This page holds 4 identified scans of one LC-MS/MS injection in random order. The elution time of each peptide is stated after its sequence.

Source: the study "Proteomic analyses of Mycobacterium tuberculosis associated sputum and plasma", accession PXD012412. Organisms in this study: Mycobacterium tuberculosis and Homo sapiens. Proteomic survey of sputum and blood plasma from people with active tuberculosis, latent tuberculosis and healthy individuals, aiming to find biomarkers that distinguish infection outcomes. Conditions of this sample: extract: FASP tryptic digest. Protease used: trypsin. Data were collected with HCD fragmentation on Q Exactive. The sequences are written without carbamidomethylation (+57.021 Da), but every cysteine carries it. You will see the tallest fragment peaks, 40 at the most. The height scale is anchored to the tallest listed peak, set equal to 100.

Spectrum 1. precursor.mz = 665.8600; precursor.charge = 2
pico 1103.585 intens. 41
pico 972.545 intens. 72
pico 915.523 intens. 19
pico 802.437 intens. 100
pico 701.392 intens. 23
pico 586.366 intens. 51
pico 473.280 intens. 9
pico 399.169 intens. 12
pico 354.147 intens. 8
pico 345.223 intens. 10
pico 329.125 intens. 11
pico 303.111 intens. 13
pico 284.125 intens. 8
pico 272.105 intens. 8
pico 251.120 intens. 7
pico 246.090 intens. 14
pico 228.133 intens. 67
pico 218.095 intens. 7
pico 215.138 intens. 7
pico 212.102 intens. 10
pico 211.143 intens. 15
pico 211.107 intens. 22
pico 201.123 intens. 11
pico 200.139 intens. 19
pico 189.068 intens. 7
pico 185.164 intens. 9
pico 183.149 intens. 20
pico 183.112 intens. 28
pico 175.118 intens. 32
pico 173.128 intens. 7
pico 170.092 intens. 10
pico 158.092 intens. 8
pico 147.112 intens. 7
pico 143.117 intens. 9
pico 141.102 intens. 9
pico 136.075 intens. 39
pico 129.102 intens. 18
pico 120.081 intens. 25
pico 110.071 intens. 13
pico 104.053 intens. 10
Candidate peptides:
1) LNMGITDLQGLR - 0.99
Fragment matches:
- 175.118: y1
- 345.223: y3
- 473.280: y4
- 586.366: y5
- 701.392: y6
- 802.437: y7
- 915.523: y8
- 972.545: y9
- 1103.585: y10
- 228.133: b2
- 158.092: y1-NH3
- 211.107: b2-NH3
- 399.169: b4-NH3
- 200.139: a2
- 189.068: internal MG
- 215.138: internal IT
- 218.095: internal NM-CO
- 246.090: internal NM
- 303.111: internal NMG
- 104.053: immonium M
Eluted at 80.3 min

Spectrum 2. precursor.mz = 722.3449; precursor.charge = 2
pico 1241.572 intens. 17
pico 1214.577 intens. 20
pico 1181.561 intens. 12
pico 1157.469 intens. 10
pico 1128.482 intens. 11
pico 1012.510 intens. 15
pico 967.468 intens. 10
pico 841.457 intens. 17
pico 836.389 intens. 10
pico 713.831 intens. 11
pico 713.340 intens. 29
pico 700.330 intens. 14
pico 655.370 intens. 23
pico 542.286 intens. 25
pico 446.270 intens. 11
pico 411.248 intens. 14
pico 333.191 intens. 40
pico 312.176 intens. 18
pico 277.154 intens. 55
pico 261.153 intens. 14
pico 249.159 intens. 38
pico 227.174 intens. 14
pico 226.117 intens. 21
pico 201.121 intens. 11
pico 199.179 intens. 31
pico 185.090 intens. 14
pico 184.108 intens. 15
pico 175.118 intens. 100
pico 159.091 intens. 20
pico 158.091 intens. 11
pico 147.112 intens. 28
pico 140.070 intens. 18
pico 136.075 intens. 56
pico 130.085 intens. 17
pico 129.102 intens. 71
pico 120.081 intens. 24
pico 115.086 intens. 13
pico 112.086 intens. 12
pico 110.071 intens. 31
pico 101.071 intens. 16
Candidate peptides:
1) QTSDGNWLMVHR - 0.99
Fragment matches:
- 175.118: y1
- 312.176: y2
- 411.248: y3
- 542.286: y4
- 655.370: y5
- 841.457: y6
- 1012.510: y8
- 1214.577: y10
- 158.091: y1-NH3
- 101.071: a1
- 713.340: p-H2O++
- 713.831: p-NH3++
- 110.071: immonium H
- 112.086: immonium R-NH3
- 159.091: immonium W
Eluted at 55.4 min

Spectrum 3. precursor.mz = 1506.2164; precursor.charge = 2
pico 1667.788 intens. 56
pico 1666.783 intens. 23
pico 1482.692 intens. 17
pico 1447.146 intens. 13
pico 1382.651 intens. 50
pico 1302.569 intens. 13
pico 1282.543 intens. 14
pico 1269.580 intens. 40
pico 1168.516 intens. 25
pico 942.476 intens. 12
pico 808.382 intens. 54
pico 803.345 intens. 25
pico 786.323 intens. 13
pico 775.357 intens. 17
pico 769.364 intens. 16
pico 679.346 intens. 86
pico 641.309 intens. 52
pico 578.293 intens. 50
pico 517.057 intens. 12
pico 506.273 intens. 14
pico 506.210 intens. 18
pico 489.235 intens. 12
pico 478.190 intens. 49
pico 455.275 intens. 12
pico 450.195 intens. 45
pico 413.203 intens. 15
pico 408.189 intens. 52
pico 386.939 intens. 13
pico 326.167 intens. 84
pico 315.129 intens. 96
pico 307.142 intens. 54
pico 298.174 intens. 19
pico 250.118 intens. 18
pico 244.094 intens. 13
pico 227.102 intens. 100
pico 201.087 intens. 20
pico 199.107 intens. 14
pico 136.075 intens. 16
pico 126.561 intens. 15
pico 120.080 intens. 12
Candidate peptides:
1) AENYPEVSIDQVGQVLTCSLETGLTCK - 0.99
Fragment matches:
- 307.142: y2
- 408.189: y3
- 578.293: y5
- 679.346: y6
- 808.382: y7
- 1168.516: y10
- 1269.580: y11
- 1382.651: y12
- 1666.783: y15
- 201.087: b2
- 315.129: b3
- 478.190: b4
- 803.345: b7
- 786.323: b7-NH3
- 450.195: a4
- 775.357: a7
- 199.107: internal PE-CO
- 227.102: internal PE
- 244.094: internal EN
- 326.167: internal PEV
- 413.203: internal PEVS
- 489.235: internal YPEV
- 641.309: internal PEVSID
- 136.075: immonium Y
Eluted at 126.5 min

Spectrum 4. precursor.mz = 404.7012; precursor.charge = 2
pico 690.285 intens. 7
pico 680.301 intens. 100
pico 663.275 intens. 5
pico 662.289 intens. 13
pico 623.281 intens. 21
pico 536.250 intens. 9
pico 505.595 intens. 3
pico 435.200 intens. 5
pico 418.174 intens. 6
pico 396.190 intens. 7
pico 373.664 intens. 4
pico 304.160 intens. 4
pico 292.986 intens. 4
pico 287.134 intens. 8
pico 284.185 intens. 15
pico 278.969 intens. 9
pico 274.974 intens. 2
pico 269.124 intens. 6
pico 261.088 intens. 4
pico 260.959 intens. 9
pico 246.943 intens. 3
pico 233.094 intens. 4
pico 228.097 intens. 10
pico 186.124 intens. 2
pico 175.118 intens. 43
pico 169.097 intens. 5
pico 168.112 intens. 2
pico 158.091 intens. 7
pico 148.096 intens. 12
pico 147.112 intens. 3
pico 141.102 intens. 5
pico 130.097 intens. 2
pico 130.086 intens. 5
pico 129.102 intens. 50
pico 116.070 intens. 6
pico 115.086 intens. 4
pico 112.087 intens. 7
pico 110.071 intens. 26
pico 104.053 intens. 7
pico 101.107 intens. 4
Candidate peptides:
1) KGSTMER - 0.99
Fragment matches:
- 175.118: y1
- 304.160: y2
- 435.200: y3
- 536.250: y4
- 623.281: y5
- 680.301: y6
- 186.124: b2
- 158.091: y1-NH3
- 287.134: y2-NH3
- 418.174: y3-NH3
- 662.289: y6-H2O
- 663.275: y6-NH3
- 168.112: b2-H2O
- 169.097: b2-NH3
- 101.107: a1
- 396.190: p-NH3++
- 233.094: internal TM
- 261.088: internal ME
- 104.053: immonium M
- 112.087: immonium R-NH3
Eluted at 21.0 min